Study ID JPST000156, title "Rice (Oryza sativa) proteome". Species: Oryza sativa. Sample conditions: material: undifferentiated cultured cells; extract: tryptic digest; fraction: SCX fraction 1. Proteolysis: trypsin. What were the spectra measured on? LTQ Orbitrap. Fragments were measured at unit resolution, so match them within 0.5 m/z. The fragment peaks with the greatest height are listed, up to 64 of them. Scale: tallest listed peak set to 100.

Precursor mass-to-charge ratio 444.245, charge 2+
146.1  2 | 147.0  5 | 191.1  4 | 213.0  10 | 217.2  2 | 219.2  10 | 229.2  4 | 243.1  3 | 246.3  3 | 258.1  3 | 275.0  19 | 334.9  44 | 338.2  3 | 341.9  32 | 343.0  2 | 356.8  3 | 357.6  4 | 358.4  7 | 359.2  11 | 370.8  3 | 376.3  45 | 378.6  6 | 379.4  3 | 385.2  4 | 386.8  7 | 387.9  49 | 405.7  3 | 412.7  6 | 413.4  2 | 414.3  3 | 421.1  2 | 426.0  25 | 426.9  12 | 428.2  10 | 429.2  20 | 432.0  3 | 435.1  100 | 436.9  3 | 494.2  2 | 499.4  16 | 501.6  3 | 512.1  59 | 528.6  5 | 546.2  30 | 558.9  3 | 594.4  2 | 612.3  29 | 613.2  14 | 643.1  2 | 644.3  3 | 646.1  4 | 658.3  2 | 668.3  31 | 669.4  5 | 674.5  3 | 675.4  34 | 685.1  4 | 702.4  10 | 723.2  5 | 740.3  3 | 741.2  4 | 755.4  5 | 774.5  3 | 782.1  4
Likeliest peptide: [Acetyl]-AVEVATQK
Confidence: 99%
Elemental formula: C38H66N10O14
Backbone bonds with an ion: 6 of 7
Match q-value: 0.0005
From protein: Eukaryotic translation initiation factor 3 subunit G (Os02g0788400, A3AC46)
Position in protein: 2-9
Species: Oryza sativa
Identified fragments: 147.0 = y1+ +K; 275.0 = y2+ +Q; 376.3 = y3+ +T; 546.2 = y5+ +VA; 675.4 = y6+ +E; 387.9 = y7++ +V; 213.0 = b2+ +[Acetyl]-AV; 341.9 = b3+ +E; 512.1 = b5+ +VA; 741.2 = b7+ +TQ; 258.1 = y2-NH3+; 359.2 = y3-NH3+; 429.2 = y4-H2O+; 658.3 = y6-NH3+; 494.2 = b5-H2O+; 723.2 = b7-H2O+; 435.1 = p-H2O++